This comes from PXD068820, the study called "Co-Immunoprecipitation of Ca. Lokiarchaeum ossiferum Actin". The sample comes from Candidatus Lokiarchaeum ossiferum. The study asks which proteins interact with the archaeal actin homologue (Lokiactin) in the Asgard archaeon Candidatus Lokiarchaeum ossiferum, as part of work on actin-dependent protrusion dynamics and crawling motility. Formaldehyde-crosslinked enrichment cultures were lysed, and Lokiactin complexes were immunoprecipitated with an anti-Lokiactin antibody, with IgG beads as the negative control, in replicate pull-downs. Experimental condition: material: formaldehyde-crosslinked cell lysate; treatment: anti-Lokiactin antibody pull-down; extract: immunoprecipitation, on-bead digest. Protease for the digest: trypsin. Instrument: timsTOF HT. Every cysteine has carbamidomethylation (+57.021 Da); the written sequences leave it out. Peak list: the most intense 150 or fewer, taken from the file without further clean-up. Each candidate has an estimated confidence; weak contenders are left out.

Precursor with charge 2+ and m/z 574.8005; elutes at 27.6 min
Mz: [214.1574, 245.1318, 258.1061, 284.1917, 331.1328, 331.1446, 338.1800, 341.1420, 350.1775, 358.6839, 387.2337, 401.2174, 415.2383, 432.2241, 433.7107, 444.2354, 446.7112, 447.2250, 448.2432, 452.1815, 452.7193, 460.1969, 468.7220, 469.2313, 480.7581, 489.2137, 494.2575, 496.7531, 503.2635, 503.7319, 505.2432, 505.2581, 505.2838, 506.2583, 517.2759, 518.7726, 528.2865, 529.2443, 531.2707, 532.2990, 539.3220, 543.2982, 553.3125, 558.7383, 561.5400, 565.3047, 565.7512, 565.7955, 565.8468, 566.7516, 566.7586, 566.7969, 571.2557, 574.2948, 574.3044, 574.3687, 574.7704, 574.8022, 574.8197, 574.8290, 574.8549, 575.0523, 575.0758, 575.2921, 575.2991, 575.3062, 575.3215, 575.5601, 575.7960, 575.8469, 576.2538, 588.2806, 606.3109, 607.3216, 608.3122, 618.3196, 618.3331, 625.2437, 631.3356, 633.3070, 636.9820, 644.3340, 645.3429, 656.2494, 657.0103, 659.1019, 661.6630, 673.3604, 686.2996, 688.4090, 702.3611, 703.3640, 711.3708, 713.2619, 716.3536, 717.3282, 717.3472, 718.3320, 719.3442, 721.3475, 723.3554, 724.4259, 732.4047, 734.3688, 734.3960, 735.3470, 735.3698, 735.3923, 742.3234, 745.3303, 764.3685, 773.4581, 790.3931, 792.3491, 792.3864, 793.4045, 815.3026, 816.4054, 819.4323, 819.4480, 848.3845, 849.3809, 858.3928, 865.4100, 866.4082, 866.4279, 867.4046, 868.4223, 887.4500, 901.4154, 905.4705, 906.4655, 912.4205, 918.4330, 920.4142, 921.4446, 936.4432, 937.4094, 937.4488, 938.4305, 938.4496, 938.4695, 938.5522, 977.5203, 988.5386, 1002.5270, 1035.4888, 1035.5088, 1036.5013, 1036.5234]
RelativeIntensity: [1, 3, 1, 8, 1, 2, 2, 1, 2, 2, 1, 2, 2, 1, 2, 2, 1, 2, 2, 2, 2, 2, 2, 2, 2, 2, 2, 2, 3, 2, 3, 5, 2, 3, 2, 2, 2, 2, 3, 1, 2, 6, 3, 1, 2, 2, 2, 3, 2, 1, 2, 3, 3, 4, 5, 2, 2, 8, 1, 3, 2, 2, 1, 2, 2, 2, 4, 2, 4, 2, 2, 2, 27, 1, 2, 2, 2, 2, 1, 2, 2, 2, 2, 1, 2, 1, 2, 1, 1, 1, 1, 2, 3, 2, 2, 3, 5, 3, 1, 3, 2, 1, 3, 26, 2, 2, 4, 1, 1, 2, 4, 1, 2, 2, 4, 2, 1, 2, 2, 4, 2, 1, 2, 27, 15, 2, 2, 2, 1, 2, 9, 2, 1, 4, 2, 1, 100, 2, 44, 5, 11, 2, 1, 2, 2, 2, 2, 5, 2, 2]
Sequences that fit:
1) LVAMQTGVSDK (confidence 99%)
Elemental formula: C48H85N13O17S
Calculated mass: 1147.5907 Da
Mass error: -3.7 ppm
Bond coverage: 8 of 10
Protein match: Nascent polypeptide-associated complex protein (nac, A0ABY6HSE3)
Protein positions: 154-164
Organism: Candidatus Lokiarchaeum
Stretches of unproven order: V8-S9, D10-K11
Peak labels:
y_9: 936.4432
y_9 isotope: 937.4488
y_6: 606.3109
y_8: 865.4100
y_7: 734.3688
y_8 isotope: 866.4082
y_9 2nd isotope: 938.4496
precursor²⁺: 574.8022
b_3: 284.1917
b_5: 543.2982
y_5: 505.2581
y_7-NH3: 717.3472
y_10: 1035.5088
y_9-H2O: 918.4330
y_7 isotope: 735.3698
y_5 isotope: 506.2583
precursor-H2O²⁺: 565.7955
b_4: 415.2383
y_8 2nd isotope: 867.4046
y_7-H2O: 716.3536
y_4: 448.2432
y_9²⁺: 468.7220
b_6: 644.3340
int(AMQ): 331.1446
y_8-NH3: 848.3845
y_7-H2O²⁺: 358.6839
y_8-NH3 isotope: 849.3809
b_9: 887.4500